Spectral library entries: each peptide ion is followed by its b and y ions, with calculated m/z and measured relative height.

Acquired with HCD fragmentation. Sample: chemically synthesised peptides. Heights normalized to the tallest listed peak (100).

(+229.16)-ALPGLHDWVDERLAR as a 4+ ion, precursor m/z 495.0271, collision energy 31
[175.119, 7] (y1), [246.156, 2] (y2), [258.174, 6] (y4++), [301.207, 3] (b1), [322.696, 100] (y5++)
[359.240, 3] (y3), [409.758, 5] (b6++), [414.291, 13] (b2), [429.743, 2] (y7++), [432.886, 13] (y10+++)
[467.271, 23] (b7++), [521.939, 3] (y13+++), [522.783, 15] (y8++), [560.311, 6] (b8++), [568.366, 17] (b4)
[580.296, 23] (y9++), [609.845, 2] (b9++), [644.384, 1] (y5), [648.826, 11] (y10++), [667.359, 28] (b10++)
[681.450, 18] (b5), [733.879, 2] (y12++), [782.405, 2] (y13++)

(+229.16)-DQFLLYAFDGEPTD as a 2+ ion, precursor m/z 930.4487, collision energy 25
[235.092, 7] (y2), [332.145, 100] (y3), [620.324, 3] (b3), [633.236, 1] (y6), [733.408, 7] (b4)
[780.305, 3] (y7), [846.492, 19] (b5), [851.342, 2] (y8), [1009.556, 16] (b6), [1014.405, 2] (y9)
[1080.593, 15] (b7), [1227.661, 7] (b8), [1342.688, 7] (b9), [1399.710, 2] (b10), [1528.752, 42] (b11)

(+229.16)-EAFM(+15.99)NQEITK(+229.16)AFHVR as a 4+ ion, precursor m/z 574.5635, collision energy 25
[175.119, 2] (y1), [206.127, 1] (y3++), [274.187, 2] (y2), [279.661, 1] (y4++), [315.180, 1] (y5++)
[359.213, 2] (b1), [363.224, 3] (y7+++), [400.919, 4] (y8+++), [411.246, 4] (y3), [430.250, 11] (b2)
[443.933, 2] (y9+++), [486.619, 4] (y10+++), [493.809, 8] (y6++), [524.633, 6] (y11+++), [544.332, 49] (y7++)
[558.315, 6] (y4), [573.645, 2] (y12+++), [577.318, 53] (b3), [600.874, 81] (y8++), [629.352, 10] (y5)
[665.396, 100] (y9++), [724.354, 32] (b4), [729.425, 21] (y10++), [786.446, 28] (y11++), [838.397, 11] (b5)
[966.455, 3] (b6), [1095.498, 4] (b7)

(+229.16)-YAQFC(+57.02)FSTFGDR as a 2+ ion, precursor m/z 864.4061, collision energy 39
[175.119, 100] (y1), [290.146, 5] (y2), [347.167, 20] (y3), [393.234, 72] (b1), [464.271, 54] (b2)
[494.236, 16] (y4), [592.329, 82] (b3), [595.283, 9] (y5), [682.315, 9] (y6), [739.398, 33] (b4)
[829.384, 8] (y7), [899.428, 22] (b5), [989.415, 8] (y8), [1046.497, 6] (b6), [1133.529, 3] (b7)
[1136.483, 7] (y9), [1264.542, 4] (y10), [1335.579, 9] (y11)

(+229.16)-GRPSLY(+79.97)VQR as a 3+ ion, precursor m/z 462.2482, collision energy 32
[175.119, 91] (y1), [222.150, 57] (b2++), [270.676, 12] (b3++), [303.178, 20] (y2), [314.192, 52] (b4++)
[370.734, 24] (b5++), [379.683, 10] (y5++), [402.246, 33] (y3), [443.293, 11] (b2), [471.726, 21] (y7++)
[492.249, 100] (b6++), [541.784, 75] (b7++), [605.813, 87] (b8++), [645.276, 78] (y4), [758.360, 44] (y5)
[845.392, 20] (y6), [942.444, 26] (y7)